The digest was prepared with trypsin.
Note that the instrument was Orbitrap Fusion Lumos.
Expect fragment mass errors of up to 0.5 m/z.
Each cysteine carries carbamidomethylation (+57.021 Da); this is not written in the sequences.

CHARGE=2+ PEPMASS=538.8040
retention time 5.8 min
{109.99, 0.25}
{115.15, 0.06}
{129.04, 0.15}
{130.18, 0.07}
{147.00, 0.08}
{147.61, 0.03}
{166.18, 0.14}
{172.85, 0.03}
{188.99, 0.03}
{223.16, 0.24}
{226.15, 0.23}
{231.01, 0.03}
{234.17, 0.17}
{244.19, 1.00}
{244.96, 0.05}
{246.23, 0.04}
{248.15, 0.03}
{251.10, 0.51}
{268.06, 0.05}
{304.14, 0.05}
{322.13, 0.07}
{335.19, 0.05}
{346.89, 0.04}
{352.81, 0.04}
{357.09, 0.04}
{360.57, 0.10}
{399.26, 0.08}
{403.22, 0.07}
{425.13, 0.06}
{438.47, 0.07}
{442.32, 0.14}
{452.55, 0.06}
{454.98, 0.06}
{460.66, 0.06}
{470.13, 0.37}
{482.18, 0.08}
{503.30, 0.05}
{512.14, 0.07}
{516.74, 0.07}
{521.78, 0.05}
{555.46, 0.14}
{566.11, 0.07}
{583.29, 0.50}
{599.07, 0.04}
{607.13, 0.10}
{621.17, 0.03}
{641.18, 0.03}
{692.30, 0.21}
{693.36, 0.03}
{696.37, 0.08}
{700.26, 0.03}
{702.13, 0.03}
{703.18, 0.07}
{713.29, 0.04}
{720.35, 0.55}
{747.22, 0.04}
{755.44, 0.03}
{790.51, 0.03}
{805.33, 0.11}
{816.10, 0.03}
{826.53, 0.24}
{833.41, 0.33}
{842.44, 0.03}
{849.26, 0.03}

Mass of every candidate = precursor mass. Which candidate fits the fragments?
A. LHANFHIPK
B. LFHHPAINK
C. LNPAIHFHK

Select A (LHANFHIPK). b and y ions that find a matching peak: 14 for A, 6 for B and 4 for C.

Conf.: high
Ions assigned: 109.99 imm. H, 129.04 y1-H2O, 147.00 y1, 223.16 a2, 226.15 y2-H2O, 244.19 y2, 251.10 b2, 304.14 b3-H2O, 322.13 b3, 583.29 b5, 720.35 b6, 755.44 y6, 826.53 y7, 833.41 b7